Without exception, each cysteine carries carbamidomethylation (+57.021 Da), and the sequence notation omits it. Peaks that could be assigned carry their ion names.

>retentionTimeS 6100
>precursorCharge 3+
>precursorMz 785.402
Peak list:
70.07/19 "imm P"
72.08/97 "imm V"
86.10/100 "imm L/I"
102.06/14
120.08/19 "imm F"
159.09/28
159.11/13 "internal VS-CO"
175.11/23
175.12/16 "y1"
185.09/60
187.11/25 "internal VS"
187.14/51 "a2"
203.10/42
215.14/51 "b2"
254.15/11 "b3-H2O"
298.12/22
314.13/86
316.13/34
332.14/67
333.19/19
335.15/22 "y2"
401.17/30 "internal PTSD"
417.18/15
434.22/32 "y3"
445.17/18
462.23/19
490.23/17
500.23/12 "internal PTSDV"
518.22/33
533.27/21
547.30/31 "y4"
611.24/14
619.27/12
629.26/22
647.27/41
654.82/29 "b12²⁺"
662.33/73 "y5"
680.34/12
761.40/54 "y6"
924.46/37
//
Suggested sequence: LTGM[Oxidation]SFRVPTSDVSVVDLVCR
Probability: 90%
Mods: oxidation on M4
Intensity explained: 51%
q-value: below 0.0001
Protein match: Glyceraldehyde-3-phosphate dehydrogenase (CNAG_06699, J9VRH1)
Location: 227-247
Species: Cryptococcus neoformans
Residues the ladder does not order: L1-T2, G3-D12, V13-V15
Another precursor seems to contribute: TTEWEPFFAEASR, 2+, precursor 785.86. Ions: b2 203.10, b3 332.14, y3 333.19, y4 462.23, b4 518.22, y5 533.27, b5 647.27, y6 680.34, y8 924.46

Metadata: Species sampled: Cryptococcus neoformans VNI. The peptides come from proteins digested with trypsin. Instrument | Q Exactive HF.